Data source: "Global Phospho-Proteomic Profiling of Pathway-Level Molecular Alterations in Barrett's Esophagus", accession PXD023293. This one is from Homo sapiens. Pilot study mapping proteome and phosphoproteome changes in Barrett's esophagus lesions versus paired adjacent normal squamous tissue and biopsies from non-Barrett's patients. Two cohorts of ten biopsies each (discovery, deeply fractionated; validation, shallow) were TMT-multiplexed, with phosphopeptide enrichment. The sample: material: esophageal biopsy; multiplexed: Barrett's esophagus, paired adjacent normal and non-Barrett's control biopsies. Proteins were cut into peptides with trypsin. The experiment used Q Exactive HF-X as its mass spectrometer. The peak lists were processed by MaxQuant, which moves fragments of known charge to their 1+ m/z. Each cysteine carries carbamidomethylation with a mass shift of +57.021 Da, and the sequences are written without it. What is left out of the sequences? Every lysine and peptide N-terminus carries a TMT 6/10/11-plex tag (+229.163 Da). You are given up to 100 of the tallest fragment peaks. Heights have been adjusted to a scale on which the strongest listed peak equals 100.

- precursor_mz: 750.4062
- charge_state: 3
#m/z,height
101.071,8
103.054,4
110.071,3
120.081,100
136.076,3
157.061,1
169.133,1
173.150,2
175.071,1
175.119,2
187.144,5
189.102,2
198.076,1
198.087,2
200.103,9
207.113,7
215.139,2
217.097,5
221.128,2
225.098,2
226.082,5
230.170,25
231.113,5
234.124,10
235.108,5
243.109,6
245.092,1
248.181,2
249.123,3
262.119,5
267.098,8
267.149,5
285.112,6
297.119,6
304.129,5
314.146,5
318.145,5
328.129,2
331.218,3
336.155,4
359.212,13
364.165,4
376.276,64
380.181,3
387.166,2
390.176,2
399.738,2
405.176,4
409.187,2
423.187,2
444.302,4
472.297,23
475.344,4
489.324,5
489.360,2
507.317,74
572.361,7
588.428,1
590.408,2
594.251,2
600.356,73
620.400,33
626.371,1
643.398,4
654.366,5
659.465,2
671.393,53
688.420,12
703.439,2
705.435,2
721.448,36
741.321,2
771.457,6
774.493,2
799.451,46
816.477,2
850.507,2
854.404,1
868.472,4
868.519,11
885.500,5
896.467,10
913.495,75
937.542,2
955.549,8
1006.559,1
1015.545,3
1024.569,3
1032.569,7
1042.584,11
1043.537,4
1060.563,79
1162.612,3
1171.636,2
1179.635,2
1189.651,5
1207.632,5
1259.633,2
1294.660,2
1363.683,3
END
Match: EIQAQNFFSSFTLMK, probability 0.99
PTMs: only the fixed ones | Error: -0.0 ppm | Share of listed intensity explained: 87% | Bond coverage: 14 of 14 | From protein: N-acetyl-D-glucosamine kinase (NAGK, Q9UJ70) | Protein's organism: Homo sapiens | Order not fixed by the main ion series: none
Peak annotations: 101.071 -> Imm-Q, 120.081 -> Imm-F, 157.061 -> SS-H2O internal, 175.071 -> SS internal, 187.144 -> TL-CO internal, 200.103 -> QA internal, 207.113 -> FS-CO internal, 215.139 -> TL internal, 217.097 -> FS-H2O internal, 221.128 -> FT-CO internal, 230.170 -> whole tag, 231.113 -> FT-H2O internal, 234.124 -> NF-CO internal, 235.108 -> FS internal, 243.109 -> QN internal, 249.123 -> FT internal, 262.119 -> NF internal, 314.146 -> AQN internal, 318.145 -> SFT-H2O internal, 331.218 -> a1, 336.155 -> SFT internal, 359.212 -> b1, 376.276 -> y1, 390.176 -> QNF internal, 409.187 -> NFF internal, 423.187 -> SSFT internal, 444.302 -> a2, 472.297 -> b2, 507.317 -> y2, 572.361 -> a3, 600.356 -> b3, 620.400 -> y3, 643.398 -> a4, 654.366 -> b4-NH3, 671.393 -> b4, 703.439 -> y4-H2O, 721.448 -> y4, 771.457 -> a5, 799.451 -> b5, 850.507 -> y5-H2O, 868.519 -> y5, 885.500 -> a6, 896.467 -> b6-NH3, 913.495 -> b6, 937.542 -> y6-H2O, 955.549 -> y6, 1024.569 -> y7-H2O, 1032.569 -> a7, 1042.584 -> y7, 1043.537 -> b7-NH3, 1060.563 -> b7, 1171.636 -> y8-H2O, 1179.635 -> a8, 1189.651 -> y8, 1207.632 -> b8, 1294.660 -> b9, 1363.683 -> b10-H2O